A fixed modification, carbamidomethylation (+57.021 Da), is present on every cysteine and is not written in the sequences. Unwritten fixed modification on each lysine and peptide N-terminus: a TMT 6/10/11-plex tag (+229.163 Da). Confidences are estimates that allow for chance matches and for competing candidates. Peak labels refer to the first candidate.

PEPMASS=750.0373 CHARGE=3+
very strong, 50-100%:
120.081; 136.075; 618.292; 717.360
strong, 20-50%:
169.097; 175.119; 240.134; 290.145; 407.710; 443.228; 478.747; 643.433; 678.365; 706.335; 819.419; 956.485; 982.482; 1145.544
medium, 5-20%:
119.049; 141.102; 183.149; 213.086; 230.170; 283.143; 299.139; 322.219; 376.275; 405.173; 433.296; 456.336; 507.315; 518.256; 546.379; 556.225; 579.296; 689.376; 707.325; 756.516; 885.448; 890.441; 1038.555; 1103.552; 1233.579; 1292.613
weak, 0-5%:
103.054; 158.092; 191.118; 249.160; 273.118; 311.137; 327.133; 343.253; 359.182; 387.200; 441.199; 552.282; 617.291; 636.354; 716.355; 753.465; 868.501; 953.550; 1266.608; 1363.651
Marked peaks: 175.12 y1 +R, 290.15 y2 +D, 405.17 y3 +D, 518.26 y4 +L, 706.34 y6 +ST, 819.42 y7 +L, 982.48 y8 +Y, 1145.54 y9 +Y, 1292.61 y10 +F, 1363.65 y11 +A, 618.29 b4, 717.36 b5 +V, 885.45 b7 +PA, 956.49 b8 +A, 1103.55 b9 +F, 1266.61 b10 +Y, 158.09 y1-NH3, 273.12 y2-NH3, 141.10 int PA-CO, 169.10 int PA, 240.13 int PAA, 283.14 int FY-CO, 299.14 int YY-CO, 311.14 int FY, 327.13 int YY, 387.20 int PAAF, 120.08 immonium F, 136.08 immonium Y, 230.17 cleaved tag
Proposed peptides: {"DSADVPAAFYYLSTLDDR": 0.99}
Precursor error: +0.1 ppm
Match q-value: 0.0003
Stretches of unproven order: D1-D4, P6-A7, S13-T14

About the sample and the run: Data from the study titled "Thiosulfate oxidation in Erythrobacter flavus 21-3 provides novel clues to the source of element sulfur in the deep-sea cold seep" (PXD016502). The sample was prepared from Qipengyuania flava. Recorded for this sample: strain: 21-3; genome: CP032228; material: cells; genotype: wild type; medium: 2216E marine broth in artificial seawater. enzyme=trypsin. Instrument: Q Exactive Plus, HCD.